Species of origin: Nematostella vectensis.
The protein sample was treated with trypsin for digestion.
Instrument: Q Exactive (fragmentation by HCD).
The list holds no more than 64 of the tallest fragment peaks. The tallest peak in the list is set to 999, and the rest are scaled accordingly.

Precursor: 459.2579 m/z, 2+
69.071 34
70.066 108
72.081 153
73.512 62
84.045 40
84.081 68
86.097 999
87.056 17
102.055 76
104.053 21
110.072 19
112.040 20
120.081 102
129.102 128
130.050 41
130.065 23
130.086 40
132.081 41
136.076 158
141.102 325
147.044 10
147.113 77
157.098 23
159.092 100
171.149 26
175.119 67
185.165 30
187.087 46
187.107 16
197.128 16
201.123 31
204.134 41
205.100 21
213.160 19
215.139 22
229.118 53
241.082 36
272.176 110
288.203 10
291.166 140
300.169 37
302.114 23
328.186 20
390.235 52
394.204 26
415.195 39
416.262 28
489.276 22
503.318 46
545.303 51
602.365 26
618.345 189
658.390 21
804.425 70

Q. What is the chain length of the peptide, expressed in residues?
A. 8 residues.

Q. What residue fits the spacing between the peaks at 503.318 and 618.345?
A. The interval measures 115.027 and matches aspartate (D), residue mass 115.027.

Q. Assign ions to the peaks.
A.
147.113  y1
204.134  y2
291.166  y3
390.235  y4
503.318  y5
618.345  y6
804.425  y7
300.169  b2
415.195  b3
129.102  y1-H2O
130.086  y1-NH3
187.107  y2-NH3
394.204  y7-NH3(2+)
272.176  a2
185.165  int. LV-CO
201.123  int. DL-CO
213.160  int. LV
229.118  int. DL
302.114  int. WD
328.186  int. DLV
72.081  immonium V
84.081  immonium K-NH3
86.097  immonium L/I
159.092  immonium W

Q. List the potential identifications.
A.
1. IWDLVSGK	99%

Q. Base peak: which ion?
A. The ion immonium L/I accounts for m/z 86.097: the immonium ion of leucine or isoleucine.

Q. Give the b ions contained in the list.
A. b2 and b3.

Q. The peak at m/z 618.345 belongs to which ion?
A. Ion: y6. m/z: 618.345. Corresponds to the last 6 residues (DLVSGK), charge 1+.